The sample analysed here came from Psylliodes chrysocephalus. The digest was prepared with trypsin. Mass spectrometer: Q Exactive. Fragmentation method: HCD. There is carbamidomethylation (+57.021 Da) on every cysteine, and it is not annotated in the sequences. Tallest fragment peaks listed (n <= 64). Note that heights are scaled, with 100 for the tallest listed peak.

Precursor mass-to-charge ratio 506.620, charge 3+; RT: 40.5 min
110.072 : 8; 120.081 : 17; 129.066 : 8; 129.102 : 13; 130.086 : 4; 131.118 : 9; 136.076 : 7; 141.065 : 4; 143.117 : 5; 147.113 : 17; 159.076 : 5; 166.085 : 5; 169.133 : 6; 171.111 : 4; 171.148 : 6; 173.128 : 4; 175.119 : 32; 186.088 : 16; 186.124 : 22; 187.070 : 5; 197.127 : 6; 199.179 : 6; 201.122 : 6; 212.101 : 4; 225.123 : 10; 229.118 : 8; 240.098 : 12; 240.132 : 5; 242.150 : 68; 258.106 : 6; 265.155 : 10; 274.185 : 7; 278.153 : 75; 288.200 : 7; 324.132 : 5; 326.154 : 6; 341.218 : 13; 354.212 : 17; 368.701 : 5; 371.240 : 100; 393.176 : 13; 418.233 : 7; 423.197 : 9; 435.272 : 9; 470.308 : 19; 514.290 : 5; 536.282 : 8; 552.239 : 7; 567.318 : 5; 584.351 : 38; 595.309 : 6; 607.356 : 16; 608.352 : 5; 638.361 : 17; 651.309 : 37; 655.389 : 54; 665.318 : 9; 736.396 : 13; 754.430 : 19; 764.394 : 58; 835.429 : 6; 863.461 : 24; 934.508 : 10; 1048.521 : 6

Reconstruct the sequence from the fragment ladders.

The precursor's neutral mass is 1516.838 Da, given m/z 506.620 and charge 3+.

With water plus a proton (19.018) as the starting point, the y ladder from the C-terminus reads:
y1 175.119: +156.101 = R
y2 274.185: +99.066 = V
y3 371.240: +97.055 = P
y4 470.308: +99.068 = V
y5 584.351: +114.043 = N
y6 655.389: +71.038 = A
Last y -> MH+ (whole peptide): 862.46 = unidentified residues

b series | from N-terminus | start H+ (1.007):
b2 171.111: +170.104 = maybe A + V, or G + L/I; order not shown
b4 423.197: +252.086 = maybe D + H; order not shown
b5 536.282: +113.085 = L/I
b6 651.309: +115.027 = D
b7 764.394: +113.085 = L/I
b8 863.461: +99.067 = V
b9 934.508: +71.047 = A

Together the steps give <170.104><252.086>LDLVANVPVR, with each open stretch written as its mass. Mass does not tell L from I, so L stands for either.

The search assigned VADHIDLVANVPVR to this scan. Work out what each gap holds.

170.104 = VA (calculated 170.106)
252.086 = DH (calculated 252.086)
Whole peptide: calculated 1516.836 Da, measured 1516.838.

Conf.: 99%
What each peak is: 175.12 is y1, 274.19 is y2, 371.24 is y3, 186.12 is y3++, 470.31 is y4, 584.35 is y5, 655.39 is y6, 171.11 is b2, 423.20 is b4, 212.10 is b4++, 536.28 is b5, 651.31 is b6, 326.15 is b6++, 764.39 is b7, 863.46 is b8, 934.51 is b9, 354.21 is y3-NH3, 567.32 is y5-NH3, 638.36 is y6-NH3, 608.35 is y11-NH3++, 143.12 is a2, 736.40 is a7, 159.08 is internal AD-CO, 169.13 is internal VP-CO, 186.09 is internal AN, 187.07 is internal AD, 197.13 is internal VP, 201.12 is internal ID-CO, 229.12 is internal ID, 324.13 is internal ADH, 110.07 is immonium H